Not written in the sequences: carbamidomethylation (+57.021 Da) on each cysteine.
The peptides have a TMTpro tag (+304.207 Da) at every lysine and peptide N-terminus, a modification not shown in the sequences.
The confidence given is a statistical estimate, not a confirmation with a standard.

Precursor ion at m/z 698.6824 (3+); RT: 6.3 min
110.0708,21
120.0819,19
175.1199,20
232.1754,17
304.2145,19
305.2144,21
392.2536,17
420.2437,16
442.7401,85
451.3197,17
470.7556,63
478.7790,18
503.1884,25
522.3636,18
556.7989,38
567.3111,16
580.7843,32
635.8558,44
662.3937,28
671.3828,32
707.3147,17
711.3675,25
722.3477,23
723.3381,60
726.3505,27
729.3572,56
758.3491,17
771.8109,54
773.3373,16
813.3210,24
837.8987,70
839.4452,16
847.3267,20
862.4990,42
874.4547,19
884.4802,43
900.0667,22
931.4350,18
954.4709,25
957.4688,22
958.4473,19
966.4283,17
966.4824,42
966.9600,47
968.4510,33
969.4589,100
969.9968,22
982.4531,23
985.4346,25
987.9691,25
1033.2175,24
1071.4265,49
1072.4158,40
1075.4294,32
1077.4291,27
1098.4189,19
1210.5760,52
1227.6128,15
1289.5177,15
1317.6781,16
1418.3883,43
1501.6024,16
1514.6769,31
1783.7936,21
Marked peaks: 451.3197 -> y1 +K, 522.3636 -> y2 +A, 884.4802 -> y5 +PNE[Cation:Na], 442.7401 -> y5 2+, 556.7989 -> y7 2+ +LD, 1227.6128 -> y8 +D, 837.8987 -> y11 2+ +FYH, 420.2437 -> b1 +D, 567.3111 -> b2 +F, 982.4531 -> b5 +YHD, 1210.5760 -> b7 +LD, 392.2536 -> a1, 954.4709 -> a5, 110.0708 -> immonium H, 120.0819 -> immonium F, 305.2144 -> intact tag
Best match: DFYHDLDPNEAK with a sodium ion in place of a proton (+21.982 Da); the site is not settled 90%
From protein: Heat shock 70 kDa protein 12A (HSPA12A, O43301) | Location: 120-131 | Species: Homo sapiens | Precursor neutral mass: 2093.025 Da

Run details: The sample derives from Homo sapiens. The proteins were cleaved with trypsin. Fragmentation by HCD; spectra measured on Orbitrap Astral.